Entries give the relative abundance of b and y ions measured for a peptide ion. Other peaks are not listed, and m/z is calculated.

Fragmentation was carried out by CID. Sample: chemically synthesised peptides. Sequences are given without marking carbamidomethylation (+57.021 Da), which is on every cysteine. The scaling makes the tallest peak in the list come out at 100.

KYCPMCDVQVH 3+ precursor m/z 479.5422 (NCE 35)
156.077[19] <y1>
192.106[1] <y3^2>
241.640[2] <y4^2>
255.145[4] <y2>
275.128[5] <b4^2>
292.166[3] <b2>
299.153[5] <y5^2>
340.648[11] <b5^2>
379.169[16] <y6^2>
383.204[15] <y3>
420.664[34] <b6^2>
444.689[9] <y7^2>
452.196[36] <b3>
482.272[1] <y4>
493.215[34] <y8^2>
527.711[26] <b8^2>
549.249[9] <b4>
573.230[11] <y9^2>
591.741[8] <b9^2>
597.299[100] <y5>
641.275[22] <b10^2>
654.762[12] <y10^2>
680.289[14] <b5>
757.330[20] <y6>
840.320[2] <b6>
888.370[1] <y7>
955.347[2] <b7>
985.423[1] <y8>
1054.416[1] <b8>

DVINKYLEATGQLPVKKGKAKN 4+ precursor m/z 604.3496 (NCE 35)
173.108[1] <y5^3>
215.103[5] <b2>
258.505[1] <y7^3>
259.158[1] <y5^2>
261.156[1] <y2>
291.527[1] <y8^3>
323.206[1] <y6^2>
323.878[1] <y9^3>
328.187[2] <b3>
332.193[1] <y3>
361.573[1] <y10^3>
367.198[1] <b6^2>
387.253[1] <y7^2>
404.259[1] <y11^3>
423.266[3] <y12^3>
423.740[3] <b7^2>
436.787[1] <y8^2>
442.230[1] <b4>
456.949[8] <y13^3>
460.288[1] <y4>
480.628[12] <y14^3>
488.261[3] <b8^2>
523.642[6] <y15^3>
523.779[6] <b9^2>
541.856[4] <y10^2>
561.337[3] <y16^3>
570.325[3] <b5>
574.303[3] <b10^2>
590.665[2] <b16^3>
602.814[1] <b11^2>
605.885[1] <y11^2>
615.691[1] <y17^3>
633.363[1] <b17^3>
634.396[18] <y12^2>
645.404[1] <y6>
652.370[3] <b18^3>
658.390[4] <y18^3>
666.843[1] <b12^2>
684.920[35] <y13^2>
695.069[1] <b19^3>
696.404[9] <y19^3>
718.748[1] <b20^3>
720.438[24] <y14^2>
723.385[3] <b13^2>
733.388[6] <b6>
734.099[100] <y20^3>
761.446[9] <b21^3>
771.912[1] <b14^2>
773.499[1] <y7>
784.960[19] <y15^2>
821.446[1] <b15^2>
841.502[4] <y16^2>
846.472[5] <b7>
872.568[1] <y8>
885.493[1] <b16^2>
923.033[3] <y17^2>
949.541[1] <b17^2>
969.620[1] <y9>
975.515[4] <b8>
987.081[1] <y18^2>
1046.552[2] <b9>
1077.618[1] <b20^2>
1100.644[1] <y20^2>
1141.665[1] <b21^2>
1147.599[1] <b10>
1150.178[1] <y21^2>
1204.621[1] <b11>
1332.679[1] <b12>
1445.763[1] <b13>

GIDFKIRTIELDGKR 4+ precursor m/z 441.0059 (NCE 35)
152.111[1] <y2^2>
159.092[1] <y4^3>
171.113[2] <b2>
175.119[3] <y1>
180.621[17] <y3^2>
196.787[1] <y5^3>
238.135[1] <y4^2>
277.496[1] <y7^3>
277.501[1] <b7^3>
286.140[3] <b3>
294.677[7] <y5^2>
303.214[1] <y2>
348.878[1] <b9^3>
359.198[1] <y6^2>
360.235[3] <y3>
363.212[1] <y9^3>
391.892[1] <b10^3>
400.907[3] <y10^3>
415.740[1] <y7^2>
415.748[1] <b7^2>
429.587[1] <b11^3>
433.208[1] <b4>
466.264[1] <y8^2>
466.272[1] <b8^2>
467.929[1] <b12^3>
475.262[2] <y4>
486.937[3] <b13^3>
492.628[31] <y12^3>
522.814[1] <b9^2>
530.970[100] <y13^3>
544.315[1] <y9^2>
561.303[1] <b5>
568.665[1] <y14^3>
587.335[8] <b10^2>
588.346[2] <y5>
600.857[3] <y10^2>
643.877[1] <b11^2>
664.904[2] <y11^2>
674.387[1] <b6>
701.390[35] <b12^2>
717.389[1] <y6>
729.901[1] <b13^2>
738.438[1] <y12^2>
830.473[1] <y7>
830.488[1] <b7>
931.521[1] <y8>
931.536[1] <b8>
1044.620[1] <b9>

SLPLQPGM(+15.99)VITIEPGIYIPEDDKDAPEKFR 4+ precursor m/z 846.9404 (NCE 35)
249.810[1] <y6^3>
288.152[1] <y7^3>
290.166[1] <y4^2>
298.176[1] <b3>
322.187[1] <y2>
330.850[1] <y8^3>
369.193[1] <y9^3>
374.211[2] <y6^2>
407.535[1] <y10^3>
411.260[2] <b4>
431.725[1] <y7^2>
450.282[1] <y3>
450.549[1] <y11^3>
495.772[1] <y8^2>
539.319[8] <b5>
553.285[2] <y9^2>
579.325[1] <y4>
610.799[1] <y10^2>
631.651[1] <y16^3>
636.372[1] <b6>
675.320[1] <y11^2>
676.378[1] <y5>
693.393[1] <b7>
707.016[4] <y18^3>
723.847[12] <y12^2>
744.711[2] <y19^3>
747.415[2] <y6>
778.393[4] <y20^3>
780.389[5] <y13^2>
816.088[2] <y21^3>
840.428[1] <b8>
861.920[12] <y14^2>
862.442[12] <y7>
898.123[1] <y23^3>
918.462[2] <y15^2>
939.497[2] <b9>
946.973[7] <y16^2>
990.537[1] <y8>
992.167[12] <y26^3>
995.499[100] <y17^2>
1021.858[1] <b28^3>
1029.862[1] <y27^3>
1052.581[4] <b10>
1060.021[15] <y18^2>
1062.213[12] <y28^3>
1070.881[1] <b29^3>
1099.907[1] <y29^3>
1105.564[1] <y9>
1116.563[6] <y19^2>
1153.629[1] <b11>
1167.087[18] <y20^2>
1220.591[1] <y10>
1223.629[2] <y21^2>
1266.713[1] <b12>
1273.163[1] <y22^2>
1319.670[1] <b24^2>
1349.633[1] <y11>
1375.191[1] <y24^2>
1395.755[4] <b13>
1403.715[1] <b26^2>
1423.718[1] <y25^2>
1446.686[1] <y12>
1468.236[1] <b27^2>
1492.808[1] <b14>
1549.829[1] <b15>
1605.818[1] <b29^2>

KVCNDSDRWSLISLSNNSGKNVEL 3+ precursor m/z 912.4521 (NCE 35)
330.190[1] <y6^2>
373.706[3] <y7^2>
410.169[1] <b7^2>
474.256[10] <y4>
488.219[2] <b8^2>
502.244[15] <b4>
531.265[1] <y10^2>
602.351[7] <y5>
617.271[20] <b5>
624.775[9] <b10^2>
631.323[3] <y12^2>
659.372[4] <y6>
681.317[14] <b11^2>
687.865[11] <y13^2>
704.303[5] <b6>
737.859[81] <b12^2>
744.407[14] <y14^2>
746.404[19] <y7>
781.375[100] <b13^2>
819.330[22] <b7>
837.917[77] <b14^2>
860.447[15] <y8>
880.963[61] <y16^2>
881.433[61] <b15^2>
938.455[16] <b16^2>
959.013[12] <y17^2>
974.490[4] <y9>
995.476[22] <b17^2>
1016.527[6] <y18^2>
1060.043[24] <y19^2>
1061.522[14] <y10>
1067.503[6] <b19^2>
1117.556[1] <y20^2>
1131.550[10] <b20^2>
1161.511[4] <b9>
1174.578[11] <y21^2>
1174.606[11] <y11>
1188.572[4] <b21^2>
1238.106[46] <b22^2>
1248.543[1] <b10>
1254.593[13] <y22^2>
1261.638[10] <y12>
1361.627[1] <b11>
1374.722[1] <y13>
1474.711[6] <b12>
1487.806[1] <y14>
1674.827[3] <b14>

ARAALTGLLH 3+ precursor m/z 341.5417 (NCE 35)
150.095[1] <b3^2>
156.077[16] <y1>
191.626[1] <y3^2>
220.137[11] <y4^2>
228.146[27] <b2>
242.156[17] <b5^2>
269.161[10] <y2>
270.661[46] <y5^2>
292.679[41] <b6^2>
299.183[13] <b3>
321.190[10] <b7^2>
327.203[10] <y6^2>
362.721[1] <y7^2>
370.220[17] <b4>
377.732[14] <b8^2>
382.245[15] <y3>
398.240[3] <y8^2>
434.274[15] <b9^2>
439.266[100] <y4>
483.304[73] <b5>
540.314[41] <y5>
584.352[13] <b6>
641.373[2] <b7>
653.398[1] <y6>
724.435[1] <y7>
754.457[1] <b8>

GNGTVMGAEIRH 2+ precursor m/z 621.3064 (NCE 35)
172.072[1] <b2>
229.093[1] <b3>
312.178[20] <y2>
330.141[2] <b4>
407.205[4] <y7^2>
425.262[21] <y3>
429.209[5] <b5>
456.740[4] <y8^2>
507.263[10] <y9^2>
535.774[29] <y10^2>
554.305[27] <y4>
560.250[7] <b6>
592.796[6] <y11^2>
625.342[1] <y5>
682.363[88] <y6>
688.308[2] <b8>
813.404[100] <y7>
817.351[5] <b9>
912.472[29] <y8>
930.435[4] <b10>
1013.520[1] <y9>
1070.541[3] <y10>
1086.536[37] <b11>